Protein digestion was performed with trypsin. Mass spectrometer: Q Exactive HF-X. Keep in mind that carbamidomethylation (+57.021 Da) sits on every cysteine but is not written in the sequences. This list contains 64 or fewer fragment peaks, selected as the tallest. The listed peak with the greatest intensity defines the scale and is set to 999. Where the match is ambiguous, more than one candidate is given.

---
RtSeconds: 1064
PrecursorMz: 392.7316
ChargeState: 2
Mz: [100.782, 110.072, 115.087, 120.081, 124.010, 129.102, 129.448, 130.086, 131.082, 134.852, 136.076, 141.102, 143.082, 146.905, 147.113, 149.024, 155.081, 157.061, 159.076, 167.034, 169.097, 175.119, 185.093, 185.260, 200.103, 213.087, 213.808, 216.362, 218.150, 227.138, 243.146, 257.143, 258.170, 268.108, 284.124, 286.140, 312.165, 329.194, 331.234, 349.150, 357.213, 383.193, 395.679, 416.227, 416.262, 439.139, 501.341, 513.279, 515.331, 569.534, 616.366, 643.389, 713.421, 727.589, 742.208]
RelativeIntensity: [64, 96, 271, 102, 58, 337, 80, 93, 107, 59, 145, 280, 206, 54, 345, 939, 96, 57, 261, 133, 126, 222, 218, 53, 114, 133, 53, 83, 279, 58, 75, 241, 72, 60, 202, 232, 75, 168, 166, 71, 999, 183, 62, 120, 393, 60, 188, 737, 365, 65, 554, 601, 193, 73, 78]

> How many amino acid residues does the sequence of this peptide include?
The peptide is 8 residues long.

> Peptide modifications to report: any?
No, there is none to report.

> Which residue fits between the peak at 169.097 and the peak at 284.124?
Subtraction gives 115.027, which matches the residue mass of aspartate (D) (115.027).

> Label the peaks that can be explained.
147.113 y1 +K; 218.150 y2 +A; 331.234 y3 +I; 501.341 y5 +AV; 616.366 y6 +D; 713.421 y7 +P; 357.213 y7^2; 169.097 b2 +AP; 284.124 b3 +D; 129.102 y1-H2O; 130.086 y1-NH3; 141.102 a2; 286.140 internal DAV; 383.193 internal PDAV

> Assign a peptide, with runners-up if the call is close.
APDAVIAK
Probability correct: 99%

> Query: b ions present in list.
b2 and b3.

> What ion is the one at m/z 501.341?
Peak m/z 501.341 -> y5: the last 5 residues (AVIAK), charge 1+.